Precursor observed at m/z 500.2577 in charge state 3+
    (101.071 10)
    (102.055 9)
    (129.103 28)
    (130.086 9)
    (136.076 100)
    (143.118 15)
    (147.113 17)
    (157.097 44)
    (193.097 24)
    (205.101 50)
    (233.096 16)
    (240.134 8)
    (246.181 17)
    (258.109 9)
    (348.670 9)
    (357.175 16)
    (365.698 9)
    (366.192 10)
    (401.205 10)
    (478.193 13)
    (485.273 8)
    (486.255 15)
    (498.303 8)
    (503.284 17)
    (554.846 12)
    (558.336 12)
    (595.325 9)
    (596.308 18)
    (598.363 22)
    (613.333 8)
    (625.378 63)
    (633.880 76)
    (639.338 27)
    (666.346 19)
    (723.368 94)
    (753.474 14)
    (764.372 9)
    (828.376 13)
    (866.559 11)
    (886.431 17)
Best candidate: QKLNEYGYQEVK
Estimated probability: 99%
Modifications: none
Molecular formula: C67H103N17O22
Calculated mass: 1497.7464 Da
Explained intensity: 49%
Bond coverage: 6 of 11
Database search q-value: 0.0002
Organism: Vibrio cholerae
Observed mass: 1497.751 Da
Interpreted peaks: a1 at 101.071; immonium E at 102.055; y1-H2O at 129.103; y1-NH3 at 130.086; immonium Y at 136.076; y1 at 147.113; b2-NH3 at 240.134; y2 at 246.181; int QE at 258.109; int LNE at 357.175; int GYQE at 478.193; y4-H2O at 485.273; y4-NH3 at 486.255; y4 at 503.284; b5-H2O at 595.325; b5-NH3 at 596.308; b5 at 613.333; y5 at 666.346; y6 at 723.368; y7 at 886.431

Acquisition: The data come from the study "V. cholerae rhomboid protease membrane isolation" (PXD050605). The biological material was derived from Vibrio cholerae O1 biovar El Tor str. N16961. Conditions of this sample: strain: N16961; material: membrane fraction; fraction: gel band 10. Digestion was done with trypsin. The measurements were made on Orbitrap Fusion Lumos.